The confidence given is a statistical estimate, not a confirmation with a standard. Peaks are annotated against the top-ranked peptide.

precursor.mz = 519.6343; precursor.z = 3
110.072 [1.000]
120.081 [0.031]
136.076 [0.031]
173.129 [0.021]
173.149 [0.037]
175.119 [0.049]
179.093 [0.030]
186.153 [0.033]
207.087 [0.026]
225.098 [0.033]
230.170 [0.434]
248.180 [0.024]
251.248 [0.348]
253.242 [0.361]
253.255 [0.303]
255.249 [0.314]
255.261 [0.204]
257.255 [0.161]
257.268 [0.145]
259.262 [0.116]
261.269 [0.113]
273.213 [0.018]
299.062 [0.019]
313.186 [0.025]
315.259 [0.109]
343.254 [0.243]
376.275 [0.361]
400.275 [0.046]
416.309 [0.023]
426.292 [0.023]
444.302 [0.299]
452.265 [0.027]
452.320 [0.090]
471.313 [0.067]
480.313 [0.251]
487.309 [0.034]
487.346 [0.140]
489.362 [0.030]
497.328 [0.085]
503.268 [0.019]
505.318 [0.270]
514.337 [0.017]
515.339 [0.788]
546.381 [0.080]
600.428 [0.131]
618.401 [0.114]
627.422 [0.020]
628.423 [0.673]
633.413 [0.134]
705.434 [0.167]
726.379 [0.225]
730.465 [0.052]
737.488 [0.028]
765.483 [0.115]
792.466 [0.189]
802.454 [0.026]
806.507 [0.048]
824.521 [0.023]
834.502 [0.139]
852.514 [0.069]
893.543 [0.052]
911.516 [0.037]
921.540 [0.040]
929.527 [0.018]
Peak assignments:
376.28,y1
489.36,y2
546.38,y3
633.41,y4
730.47,y5
343.25,b1
480.31,b2
726.38,b4
315.26,a1
452.32,a2
110.07,H immonium
230.17,cleaved tag
Candidates, best first:
1. [+229.1629]-IHMDTPSGIK[+229.1629], 0.99
Error: +0.8 ppm; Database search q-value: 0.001; Protein match: 1,4-alpha-glucan-branching enzyme 1, chloroplastic/amyloplastic (SBEI, Q41058); Location: 280-289; Organism: Pisum sativum
Likely co-fragmented peptide: [+229.1629]-LTALHSSIEK[+229.1629], 3+, precursor 519.65. Ions: b2 444.30, y2 505.32, b3 515.34, y3 618.40, b4 628.42, y4 705.43, b5 765.48, y5 792.47, b6 852.51, y6 929.53

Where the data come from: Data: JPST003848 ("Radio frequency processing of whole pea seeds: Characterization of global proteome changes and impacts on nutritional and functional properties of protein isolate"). Material from Lathyrus oleraceus subsp. oleraceus was analysed. The sample: material: seed protein isolate. The enzyme used for digestion was trypsin. Analysis was carried out on Q Exactive.